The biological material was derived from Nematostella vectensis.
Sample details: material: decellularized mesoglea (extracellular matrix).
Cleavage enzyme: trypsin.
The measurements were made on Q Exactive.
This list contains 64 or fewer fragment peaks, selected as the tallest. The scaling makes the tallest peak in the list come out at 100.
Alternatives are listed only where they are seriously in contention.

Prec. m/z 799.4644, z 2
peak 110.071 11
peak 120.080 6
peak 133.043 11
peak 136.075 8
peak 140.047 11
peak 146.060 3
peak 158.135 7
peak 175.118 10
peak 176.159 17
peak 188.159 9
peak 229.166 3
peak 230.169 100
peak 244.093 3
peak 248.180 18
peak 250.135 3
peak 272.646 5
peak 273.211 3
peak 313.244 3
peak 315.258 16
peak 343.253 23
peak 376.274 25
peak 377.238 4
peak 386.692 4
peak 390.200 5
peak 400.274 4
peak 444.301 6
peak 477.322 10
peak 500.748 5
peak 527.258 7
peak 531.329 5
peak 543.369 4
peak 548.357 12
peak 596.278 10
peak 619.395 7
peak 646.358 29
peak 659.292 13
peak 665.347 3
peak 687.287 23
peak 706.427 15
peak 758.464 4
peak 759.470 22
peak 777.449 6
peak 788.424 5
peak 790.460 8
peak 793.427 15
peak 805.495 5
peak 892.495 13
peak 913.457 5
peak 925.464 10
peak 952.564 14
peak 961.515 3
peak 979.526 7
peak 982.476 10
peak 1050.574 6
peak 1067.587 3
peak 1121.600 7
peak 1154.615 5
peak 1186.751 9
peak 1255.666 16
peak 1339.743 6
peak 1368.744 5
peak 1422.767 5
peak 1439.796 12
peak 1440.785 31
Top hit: [TMT6plex]-ITSDFVSAATK[TMT6plex] - secure, 99%
PTMs: a TMT 6/10/11-plex tag on the N-terminus and a TMT 6/10/11-plex tag on K11
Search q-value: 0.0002
Species: Nematostella vectensis
Precursor neutral mass: 1596.914 Da
Stretches of unproven order: none
What each peak is: 120.080 [imm(F)] | 230.169 [cleaved tag] | 315.258 [a1] | 343.253 [b1] | 376.274 [y1] | 444.301 [b2] | 477.322 [y2] | 531.329 [b3] | 548.357 [y3] | 619.395 [y4] | 646.358 [b4] | 706.427 [y5] | 790.460 [parent-18^2] | 793.427 [b5] | 805.495 [y6] | 892.495 [b6] | 952.564 [y7] | 961.515 [b7-18] | 979.526 [b7] | 1067.587 [y8] | 1121.600 [b9] | 1154.615 [y9] | 1255.666 [y10]